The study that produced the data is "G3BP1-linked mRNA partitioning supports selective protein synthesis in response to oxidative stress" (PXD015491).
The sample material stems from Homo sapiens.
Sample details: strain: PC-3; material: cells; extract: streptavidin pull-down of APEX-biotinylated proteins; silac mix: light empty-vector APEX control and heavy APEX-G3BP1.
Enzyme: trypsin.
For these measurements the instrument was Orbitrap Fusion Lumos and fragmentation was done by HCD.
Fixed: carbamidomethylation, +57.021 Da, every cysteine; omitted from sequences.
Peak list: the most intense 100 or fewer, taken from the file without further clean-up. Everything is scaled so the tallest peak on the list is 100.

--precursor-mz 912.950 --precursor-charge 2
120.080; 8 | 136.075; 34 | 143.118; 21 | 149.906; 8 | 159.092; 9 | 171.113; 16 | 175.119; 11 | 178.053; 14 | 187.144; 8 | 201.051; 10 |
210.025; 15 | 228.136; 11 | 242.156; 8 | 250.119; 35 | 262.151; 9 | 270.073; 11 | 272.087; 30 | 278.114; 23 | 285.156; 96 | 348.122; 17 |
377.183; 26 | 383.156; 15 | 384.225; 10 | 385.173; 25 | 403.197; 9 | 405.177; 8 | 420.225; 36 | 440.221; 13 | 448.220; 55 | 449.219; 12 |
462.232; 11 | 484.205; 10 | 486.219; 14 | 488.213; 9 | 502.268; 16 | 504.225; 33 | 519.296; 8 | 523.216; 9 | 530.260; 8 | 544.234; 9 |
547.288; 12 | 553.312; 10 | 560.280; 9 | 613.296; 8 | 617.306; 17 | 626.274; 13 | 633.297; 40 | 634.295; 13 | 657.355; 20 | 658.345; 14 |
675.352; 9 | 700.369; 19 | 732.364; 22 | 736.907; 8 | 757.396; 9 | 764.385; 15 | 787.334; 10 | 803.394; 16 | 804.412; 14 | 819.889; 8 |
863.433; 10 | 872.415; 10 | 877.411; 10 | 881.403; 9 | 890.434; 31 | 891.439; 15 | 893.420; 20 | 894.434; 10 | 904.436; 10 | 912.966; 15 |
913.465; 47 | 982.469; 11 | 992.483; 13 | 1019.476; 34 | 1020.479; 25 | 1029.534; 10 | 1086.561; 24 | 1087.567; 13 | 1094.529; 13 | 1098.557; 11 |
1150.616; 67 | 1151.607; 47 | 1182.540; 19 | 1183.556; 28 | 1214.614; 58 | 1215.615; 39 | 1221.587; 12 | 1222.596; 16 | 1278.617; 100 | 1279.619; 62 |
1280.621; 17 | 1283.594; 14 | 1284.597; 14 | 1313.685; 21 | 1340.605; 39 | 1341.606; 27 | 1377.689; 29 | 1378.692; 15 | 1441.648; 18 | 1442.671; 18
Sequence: AVNYVGAGTVEFIM[Oxidation]DSK[Label:13C(6)15N(2)]
P(correct): 0.99
Modifications: oxidation on M14 and a heavy SILAC label on K17; Elemental formula: C74[13C]6H125N17[15N]2O27S; Monoisotopic mass: 1823.8855 Da; Intensity explained: 46%; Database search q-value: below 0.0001; Species: Homo sapiens; Stretches of unproven order: A1-V2, M14-D15, S16-K17
Assigned peaks: imm(F) 120.08 | imm(Y) 136.08 | a2 143.12 | b2 171.11 | internal VGA 228.14 | y2 242.16 | b3 285.16 | internal VNY 377.18 | a4 420.23 | y4-CH4SO 440.22 | b4 448.22 | b4 isotope 449.22 | y4-H2O 486.22 | y4 504.23 | a5 519.30 | b5-NH3 530.26 | b5 547.29 | y5 617.31 | b7 675.35 | b8 732.36 | y6 764.39 | y7 893.42 | prec-NH3 2+ 904.44 | y8 992.48 | y9-CH4SO 1029.53 | y10-CH4SO 1086.56 | y10-CH4SO isotope 1087.57 | y12-CH4SO 1214.61 | y12-CH4SO isotope 1215.62 | y11 1221.59 | y11 isotope 1222.60 | y12 1278.62 | y12 isotope 1279.62 | y12 2nd isotope 1280.62 | y13-CH4SO 1313.69 | y13 1377.69 | y13 isotope 1378.69